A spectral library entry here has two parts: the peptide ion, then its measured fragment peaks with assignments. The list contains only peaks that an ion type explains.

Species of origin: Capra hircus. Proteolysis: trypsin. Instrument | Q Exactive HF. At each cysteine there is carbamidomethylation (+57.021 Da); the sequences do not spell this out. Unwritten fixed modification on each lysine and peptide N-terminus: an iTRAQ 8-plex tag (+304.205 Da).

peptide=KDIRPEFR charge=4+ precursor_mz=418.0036
112.087 14 immonium R-17
158.092 11 y1-17
175.119 25 y1
227.102 11 int PE
270.193 10 int IR
274.645 9 y4^2
305.161 7 y2-17
322.187 43 y2
352.697 8 y5^2
369.255 18 b1^2
409.238 100 y6^2
426.769 49 b2^2
496.287 21 int IRPE
531.251 8 y4-17
548.276 48 y4
687.360 8 y5-17
How sure: 0.99

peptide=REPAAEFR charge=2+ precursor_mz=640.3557
112.087 13 immonium R-17
158.092 20 y1-17
175.119 65 y1
305.163 22 y2-17
322.188 100 y2
369.177 8 int EPAA
379.727 7 b4^2
415.244 18 b5^2
461.310 13 b1
479.761 28 b6^2
562.354 14 a2
573.323 24 b2-17
590.354 11 b2
631.356 7 prec-18^2
631.843 81 prec-17^2
690.354 45 y6
741.424 14 b4-17
758.444 9 b4
812.458 12 b5-17
819.402 22 y7
829.483 15 b5
941.490 16 b6-17
958.514 60 b6
How sure: 0.99

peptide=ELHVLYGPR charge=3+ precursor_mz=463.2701
102.055 3 immonium E
110.071 100 immonium H
112.087 3 immonium R-17
136.076 5 immonium Y
155.082 3 int GP
175.119 8 y1
251.151 3 int LH
255.147 9 y2-17
312.167 12 y3-17
329.197 5 y3
342.702 8 b3^2
392.237 3 b4^2
406.256 4 a1
434.251 45 b1
475.229 3 y4-17
492.257 12 y4
519.339 9 a2
547.336 27 b2
605.341 22 y5
684.396 3 b3
704.411 14 y6
How sure: 0.99